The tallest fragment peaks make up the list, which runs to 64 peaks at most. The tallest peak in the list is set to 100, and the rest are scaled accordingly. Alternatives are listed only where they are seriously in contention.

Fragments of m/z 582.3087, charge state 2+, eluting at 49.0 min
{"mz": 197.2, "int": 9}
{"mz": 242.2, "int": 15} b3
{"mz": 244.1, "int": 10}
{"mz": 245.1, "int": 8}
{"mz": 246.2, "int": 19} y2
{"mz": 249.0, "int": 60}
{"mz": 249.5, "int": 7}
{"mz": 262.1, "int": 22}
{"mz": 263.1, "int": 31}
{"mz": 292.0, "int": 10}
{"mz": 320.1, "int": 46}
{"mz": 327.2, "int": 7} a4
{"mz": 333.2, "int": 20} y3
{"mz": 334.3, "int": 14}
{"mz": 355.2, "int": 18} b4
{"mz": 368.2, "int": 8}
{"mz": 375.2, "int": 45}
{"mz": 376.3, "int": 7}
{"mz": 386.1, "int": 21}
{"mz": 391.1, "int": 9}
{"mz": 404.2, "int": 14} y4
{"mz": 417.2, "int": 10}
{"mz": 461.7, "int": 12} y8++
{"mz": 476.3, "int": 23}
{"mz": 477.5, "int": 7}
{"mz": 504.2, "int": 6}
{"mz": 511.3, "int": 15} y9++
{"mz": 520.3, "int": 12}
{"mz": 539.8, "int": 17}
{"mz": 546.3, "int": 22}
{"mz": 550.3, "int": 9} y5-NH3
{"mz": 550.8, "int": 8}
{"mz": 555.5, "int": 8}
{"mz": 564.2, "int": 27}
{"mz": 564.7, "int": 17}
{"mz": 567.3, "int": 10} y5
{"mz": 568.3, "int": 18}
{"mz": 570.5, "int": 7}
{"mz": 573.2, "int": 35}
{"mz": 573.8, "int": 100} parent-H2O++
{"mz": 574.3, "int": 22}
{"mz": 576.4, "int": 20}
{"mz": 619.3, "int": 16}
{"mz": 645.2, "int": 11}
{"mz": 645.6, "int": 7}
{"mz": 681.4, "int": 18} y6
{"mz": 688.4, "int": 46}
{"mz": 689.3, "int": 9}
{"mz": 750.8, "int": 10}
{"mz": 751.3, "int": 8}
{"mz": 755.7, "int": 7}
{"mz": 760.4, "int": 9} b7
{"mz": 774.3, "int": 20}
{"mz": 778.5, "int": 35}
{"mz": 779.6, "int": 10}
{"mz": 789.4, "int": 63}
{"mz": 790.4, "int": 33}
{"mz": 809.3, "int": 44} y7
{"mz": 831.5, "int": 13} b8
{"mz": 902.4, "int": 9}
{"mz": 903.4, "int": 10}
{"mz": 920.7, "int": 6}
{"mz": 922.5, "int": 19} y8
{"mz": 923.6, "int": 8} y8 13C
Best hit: AAVLQNYASAR - 99%
PTMs: none
Calculated monoisotopic mass: 1162.6095 Da
Explained intensity: 29%
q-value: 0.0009
Precursor neutral mass: 1162.603 Da
Order not shown by the fragments: A10-R11

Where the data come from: The sample comes from Prymnesium parvum. The sample: strain: 12B1; material: lyophilized cell pellet; extract: tryptic peptides (urea/SDS lysate). Enzyme: trypsin. Spectra were recorded on Orbitrap Fusion using CID fragmentation. Low-resolution MS/MS; allow 0.5 m/z on fragment masses.